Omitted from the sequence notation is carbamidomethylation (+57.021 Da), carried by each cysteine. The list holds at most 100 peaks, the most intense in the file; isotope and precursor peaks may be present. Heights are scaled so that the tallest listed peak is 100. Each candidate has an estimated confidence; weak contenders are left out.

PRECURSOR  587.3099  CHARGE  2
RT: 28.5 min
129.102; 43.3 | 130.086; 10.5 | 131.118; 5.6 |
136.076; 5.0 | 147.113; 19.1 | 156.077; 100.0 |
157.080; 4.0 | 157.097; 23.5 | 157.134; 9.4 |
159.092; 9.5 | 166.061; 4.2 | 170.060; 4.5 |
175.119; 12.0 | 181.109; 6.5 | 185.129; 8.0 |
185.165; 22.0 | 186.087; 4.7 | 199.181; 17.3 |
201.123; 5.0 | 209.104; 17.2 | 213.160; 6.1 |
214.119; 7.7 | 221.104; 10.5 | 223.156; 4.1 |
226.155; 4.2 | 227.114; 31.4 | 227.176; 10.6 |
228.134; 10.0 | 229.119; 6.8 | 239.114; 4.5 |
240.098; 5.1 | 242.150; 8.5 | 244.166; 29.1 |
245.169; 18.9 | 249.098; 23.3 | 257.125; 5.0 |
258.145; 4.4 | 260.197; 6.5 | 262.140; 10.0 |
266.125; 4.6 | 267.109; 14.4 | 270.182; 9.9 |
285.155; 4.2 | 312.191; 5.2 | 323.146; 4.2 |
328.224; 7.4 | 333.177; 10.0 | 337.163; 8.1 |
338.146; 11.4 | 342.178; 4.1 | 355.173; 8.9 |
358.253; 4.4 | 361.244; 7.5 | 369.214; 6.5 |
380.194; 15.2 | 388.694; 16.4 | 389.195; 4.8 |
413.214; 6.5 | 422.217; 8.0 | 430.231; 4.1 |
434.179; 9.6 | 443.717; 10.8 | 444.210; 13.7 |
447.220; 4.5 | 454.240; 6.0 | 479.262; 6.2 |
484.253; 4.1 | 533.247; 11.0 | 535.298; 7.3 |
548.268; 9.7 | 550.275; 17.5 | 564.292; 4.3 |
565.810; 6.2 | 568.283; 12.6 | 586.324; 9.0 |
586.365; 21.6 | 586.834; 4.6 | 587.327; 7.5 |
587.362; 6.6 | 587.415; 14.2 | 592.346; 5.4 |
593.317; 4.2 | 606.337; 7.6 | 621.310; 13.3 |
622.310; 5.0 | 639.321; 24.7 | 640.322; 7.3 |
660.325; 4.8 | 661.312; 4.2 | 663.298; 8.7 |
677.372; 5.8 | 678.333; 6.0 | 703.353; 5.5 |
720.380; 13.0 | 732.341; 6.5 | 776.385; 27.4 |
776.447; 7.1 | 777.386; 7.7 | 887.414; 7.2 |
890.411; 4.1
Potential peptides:
1. [Carbamyl]-LIQHANVQAH (confident)
Mods: carbamylation on the N-terminus
Monoisotopic mass: 1172.6051 Da
Source protein: Syntaxin-binding protein 2 (STXBP2, Q15833)
Location: 425-434
Species: Homo sapiens
Neutral mass: 1172.605 Da
Residues the ladder does not order: none
Annotation: 129.102 a1, 156.077 y1, 157.080 y1 iso1, 157.097 b1, 209.104 y2-H2O, 227.114 y2, 270.182 b2, 285.155 ANV internal, 323.146 HAN internal, 337.163 y3-H2O, 338.146 y3-NH3, 342.178 NVQ internal, 355.173 y3, 388.694 y7²⁺, 389.195 y7²⁺ iso1, 413.214 ANVQ internal, 422.217 HANV internal, 444.210 y8-NH3²⁺, 454.240 y4, 535.298 b4, 568.283 y5, 606.337 b5, 639.321 y6, 640.322 y6 iso1, 703.353 b6-NH3, 720.380 b6, 776.385 y7, 777.386 y7 iso1, 887.414 y8-NH3

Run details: The sample originates from Homo sapiens. Experimental condition: clinical group: histologically normal; time: adult; material: monocytes; extract: basic reversed-phase peptide fractionation; method: basic reversed-phase fractionation, LTQ Orbitrap Elite; fraction: 08. Fragmentation type: HCD.